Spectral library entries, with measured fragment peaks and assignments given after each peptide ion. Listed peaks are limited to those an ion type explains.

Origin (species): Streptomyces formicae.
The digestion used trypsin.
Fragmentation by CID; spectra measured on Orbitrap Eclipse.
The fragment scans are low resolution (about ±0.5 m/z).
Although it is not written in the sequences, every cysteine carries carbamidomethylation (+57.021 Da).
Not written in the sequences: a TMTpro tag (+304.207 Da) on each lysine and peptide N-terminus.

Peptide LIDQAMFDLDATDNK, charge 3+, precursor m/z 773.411
(418.3 0.16) b1
(451.2 0.62) y1
(531.4 0.25) b2
(548.3 0.20) y2-17
(562.3 0.52) b7^2
(565.3 0.76) y2
(566.4 0.22) y2+i
(620.2 0.57) b8^2
(676.3 0.41) b9^2
(680.4 1.00) y3
(681.2 0.30) y3+i
(781.4 0.44) y4
(782.4 0.23) y4+i
(819.8 0.16) b12^2
(845.5 0.37) b5
(852.4 0.27) y5
(853.5 0.17) y5+i
(967.5 0.28) y6
(968.5 0.17) y6+i
(976.4 0.58) b6
(977.5 0.45) b6+i
(1123.5 0.26) b7
(1238.6 0.24) b8
(1351.8 0.14) b9
Posterior probability: 99%

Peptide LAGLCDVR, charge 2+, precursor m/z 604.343
(175.1 0.02) y1
(257.1 0.02) y2-17
(274.1 0.51) y2
(418.3 0.07) b1
(489.3 0.05) b2
(595.3 0.11) precursor-18^2
(659.4 0.02) b4
(719.3 0.02) y6
(790.4 0.05) y7
(819.5 0.02) b5
(934.5 1.00) b6
(935.6 0.07) b6+i
(1033.5 0.04) b7
Posterior probability: 99%

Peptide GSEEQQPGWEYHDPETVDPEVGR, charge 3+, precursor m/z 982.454
(331.2 0.03) y3
(557.3 0.76) y5
(558.3 0.11) y5+i
(578.3 0.04) b3
(672.4 0.05) y6
(757.3 0.04) y13^2
(835.4 0.05) b5
(867.3 0.09) b12^2
(872.4 0.05) y8
(924.4 0.48) b13^2
(945.4 0.05) b6-18
(946.4 0.06) b6-17
(963.4 0.41) b6
(964.2 0.23) b6+i
(964.7 0.19) b14-17^2
(1037.4 0.04) b15^2
(1098.6 0.46) y10
(1117.5 0.04) b8
(1137.5 0.06) b17^2
(1195.0 1.00) b18^2
(1213.6 0.12) y11
(1214.6 0.05) y11+i
(1303.6 0.04) b9
(1308.6 0.05) b20^2
(1350.6 0.08) y12
(1351.6 0.04) y12+i
(1357.6 0.04) b21^2
(1432.6 0.11) b10
(1513.7 0.06) y13
(1595.7 0.06) b11
(1847.7 0.04) b13
Posterior probability: 99%

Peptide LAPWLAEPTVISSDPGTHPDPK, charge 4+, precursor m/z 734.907
(386.7 0.06) b4^2
(489.4 0.09) b2
(576.8 0.45) y8^2
(618.0 1.00) y15^3
(634.4 0.76) y9^2
(661.2 0.20) y16^3
(677.9 0.82) y10^2
(721.3 0.61) y11^2
(748.4 0.26) b11^2
(772.5 0.19) b4
(773.5 0.08) b4+i
(777.9 0.91) y12^2
(791.9 0.47) b12^2
(826.4 0.19) b13-18^2
(827.4 0.22) y13^2
(835.4 0.08) b13^2
(877.9 0.06) y14^2
(885.5 0.22) b5
(886.5 0.09) b5+i
(927.0 0.81) y15^2
(956.6 0.12) b6
(957.6 0.06) b6+i
(991.0 0.08) y16^2
(1027.0 0.07) y17^2
(1085.6 0.89) b7
(1086.6 0.50) b7+i
Posterior probability: 99%

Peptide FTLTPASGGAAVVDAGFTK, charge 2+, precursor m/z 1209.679
(424.3 0.04) a1
(451.3 0.10) y1
(552.4 0.09) y2
(553.2 0.11) b2
(648.3 0.08) b3-18
(666.4 0.19) b3
(749.5 0.07) b4-18
(756.4 0.14) y4
(767.4 0.53) b4
(768.4 0.11) b4+i
(827.5 0.39) y5
(828.3 0.09) y5+i
(935.5 0.08) b6
(942.5 0.30) y6
(943.5 0.07) y6+i
(1022.5 0.06) b7
(1041.6 0.27) y7
(1042.5 0.10) y7+i
(1079.6 0.05) b8
(1136.7 0.06) b9
(1140.5 0.13) y8
(1190.6 0.05) b10-17
(1278.6 0.13) b11
(1279.8 0.04) b11+i
(1339.7 0.08) y11
(1340.6 0.05) y11+i
(1377.7 0.18) b12
(1378.6 0.08) b12+i
(1396.8 0.17) y12
(1476.7 0.12) b13
(1483.7 0.13) y13
(1484.8 0.05) y13+i
(1554.7 0.03) y14
(1591.8 0.43) b14
(1592.7 0.17) b14+i
(1633.7 0.06) y15-18
(1651.8 1.00) y15
(1662.8 0.09) b15
(1663.8 0.05) b15+i
(1752.9 0.24) y16
(1753.8 0.14) y16+i
(1866.0 0.04) y17
(1866.8 0.06) b17
(1868.0 0.04) b17+i
(1966.9 0.08) y18
(1967.9 0.13) b18
Posterior probability: 99%

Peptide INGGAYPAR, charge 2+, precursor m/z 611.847
(326.2 0.30) y3-17
(343.2 0.17) y3
(390.2 0.14) a1
(418.3 0.53) b1
(489.2 0.09) y4-17
(506.3 0.08) y4
(532.3 0.19) b2
(602.8 0.54) precursor-18^2
(634.3 0.07) y6
(646.3 0.08) b4
(691.3 0.11) y7
(717.4 0.36) b5
(805.4 0.74) y8
(806.3 0.09) y8+i
(880.5 1.00) b6
(1048.5 0.36) b8
(1049.5 0.07) b8+i
Posterior probability: 99%